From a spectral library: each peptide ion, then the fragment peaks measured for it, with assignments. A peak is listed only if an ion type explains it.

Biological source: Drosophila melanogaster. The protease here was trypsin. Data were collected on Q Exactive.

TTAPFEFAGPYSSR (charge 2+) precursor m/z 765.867
120.081	275	imm(F)
136.076	227	imm(Y)
169.098	92	internal AP
173.092	92	internal TA
175.121	143	y1
185.092	794	b2-H2O
203.103	134	b2
217.134	469	internal PF-CO
245.129	441	internal PF
256.129	413	b3-H2O
277.118	95	internal FE
349.185	90	y3
374.171	474	internal PFE
445.208	110	internal APFE
521.240	188	internal PFEF
592.276	181	y5-NH3
609.301	326	y5
620.292	97	y11-H2O 2+
629.299	794	y11 2+
664.818	223	y12 2+
666.321	962	y6
737.359	802	y7
884.427	920	y8
1013.470	817	y9
1160.539	455	y10
1257.593	999	y11
1328.631	169	y12
How sure: 99%

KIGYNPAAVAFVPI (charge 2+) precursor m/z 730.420
120.081	155	imm(F)
136.076	20	imm(Y)
229.155	999	y2
240.135	13	internal PAA
328.224	26	y3
339.202	18	internal PAAV
372.705	10	b7 2+
408.225	28	b8 2+
410.239	12	internal PAAVA
457.759	42	b9 2+
462.273	16	b4
484.764	17	b10-NH3 2+
493.278	43	b10 2+
557.312	19	internal PAAVAF
559.288	16	b5-NH3
576.315	24	b5
744.399	17	b7
815.443	50	b8
914.512	70	b9
985.548	140	b10
1104.619	19	a11
1132.619	146	b11
1203.688	32	a12
1214.662	15	b12-NH3
1231.687	195	b12
How sure: 99%